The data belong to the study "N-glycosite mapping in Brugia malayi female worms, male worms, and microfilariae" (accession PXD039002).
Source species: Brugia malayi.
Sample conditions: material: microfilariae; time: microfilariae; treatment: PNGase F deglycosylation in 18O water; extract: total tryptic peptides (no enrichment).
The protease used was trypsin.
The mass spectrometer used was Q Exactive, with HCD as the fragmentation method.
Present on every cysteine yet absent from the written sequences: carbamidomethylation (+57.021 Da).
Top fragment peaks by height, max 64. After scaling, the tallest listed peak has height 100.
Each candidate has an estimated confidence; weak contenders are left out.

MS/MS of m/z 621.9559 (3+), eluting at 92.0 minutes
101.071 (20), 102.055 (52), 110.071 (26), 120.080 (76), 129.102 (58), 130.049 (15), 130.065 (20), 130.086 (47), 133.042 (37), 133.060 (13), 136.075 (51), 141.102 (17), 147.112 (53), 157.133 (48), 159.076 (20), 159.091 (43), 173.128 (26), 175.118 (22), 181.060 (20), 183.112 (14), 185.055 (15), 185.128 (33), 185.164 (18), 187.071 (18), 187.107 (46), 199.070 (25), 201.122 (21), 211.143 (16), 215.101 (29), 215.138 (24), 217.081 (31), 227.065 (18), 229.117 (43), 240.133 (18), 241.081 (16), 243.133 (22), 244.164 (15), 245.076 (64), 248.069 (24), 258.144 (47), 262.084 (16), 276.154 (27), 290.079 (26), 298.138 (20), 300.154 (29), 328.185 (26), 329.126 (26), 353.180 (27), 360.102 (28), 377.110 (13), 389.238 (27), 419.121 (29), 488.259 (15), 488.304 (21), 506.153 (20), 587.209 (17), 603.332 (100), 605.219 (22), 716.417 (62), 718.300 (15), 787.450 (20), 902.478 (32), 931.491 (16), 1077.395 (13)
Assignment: VSCEEIDEDAIDVLEK (prob. 99%)
Modified residues: only the fixed ones | Calculated monoisotopic mass: 1862.8455 Da | Matched intensity: 46% | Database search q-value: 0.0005 | Order not fixed by the main ion series: V1-S2, C3-E5, D7-E8
Marked peaks:
* 102.055 = imm(E)
* 129.102 = y1-18
* 130.086 = y1-17
* 133.042 = imm(C(cam))
* 147.112 = y1
* 187.107 = b2
* 258.144 = y2-18
* 276.154 = y2
* 300.154 = DAI internal
* 328.185 = IDV internal
* 329.126 = b3-18
* 360.102 = DED internal
* 377.110 = SCE internal
* 389.238 = y3
* 419.121 = CEE internal
* 488.304 = y4
* 506.153 = SCEE internal
* 587.209 = b5-18
* 603.332 = y5
* 605.219 = b5
* 716.417 = y6
* 718.300 = b6
* 787.450 = y7
* 902.478 = y8
* 1077.395 = b9